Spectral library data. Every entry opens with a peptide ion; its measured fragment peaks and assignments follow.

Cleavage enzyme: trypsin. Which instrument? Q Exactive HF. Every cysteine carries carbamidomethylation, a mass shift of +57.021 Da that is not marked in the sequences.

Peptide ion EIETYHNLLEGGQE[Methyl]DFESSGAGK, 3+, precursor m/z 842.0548
186.088 / 21 GQ internal;
186.124 / 9 y2-H2O;
197.128 / 33;
204.134 / 33 y2;
215.139 / 99 a2;
225.124 / 9 b2-H2O;
243.108 / 30 GGQ internal;
243.134 / 27 b2;
275.173 / 20 y3;
332.193 / 37 y4;
419.224 / 36 y5;
506.257 / 87 y6;
617.289 / 10 y7-H2O;
635.295 / 43 y7;
645.264 / 9;
755.336 / 12 b6-H2O;
782.371 / 75 y8;
792.363 / 10;
869.383 / 43 b7-H2O;
887.390 / 27 b7;
897.393 / 100 y9;
915.373 / 11;
982.468 / 61 b8-H2O;
1000.473 / 58 b8;
1014.443 / 11;
1040.457 / 65 y10;
1095.549 / 29 b9-H2O;
1101.483 / 28;
1113.549 / 33 b9;
1151.495 / 9 y11-NH3;
1224.585 / 21 b10-H2O;
1225.568 / 25 b10-NH3;
1242.593 / 31 b10;
1282.553 / 30 y13;
1314.579 / 9;
1356.655 / 9 b12;
1357.646 / 11;
1386.622 / 8;
1411.591 / 21 y14;
1484.710 / 10 b13
Probability: 90%

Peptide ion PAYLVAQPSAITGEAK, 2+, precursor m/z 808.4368
129.102 / 6 y1-H2O;
136.076 / 8 immonium Y;
141.102 / 9 a2;
169.098 / 74 b2;
215.314 / 21;
218.150 / 8 y2;
277.155 / 10 YL internal;
303.174 / 6;
332.161 / 94 b3;
404.216 / 6 y4;
417.249 / 42 a4;
445.246 / 57 b4;
505.264 / 27 y5;
544.312 / 23 b5;
615.345 / 11 b6;
618.347 / 8 y6;
656.330 / 8;
727.359 / 6;
743.415 / 8 b7;
841.399 / 6;
873.470 / 100 y9;
984.501 / 24 y10-NH3;
1001.511 / 11 y10;
1072.562 / 67 y11;
1171.625 / 27 y12;
1284.724 / 15 y13
Probability: 99%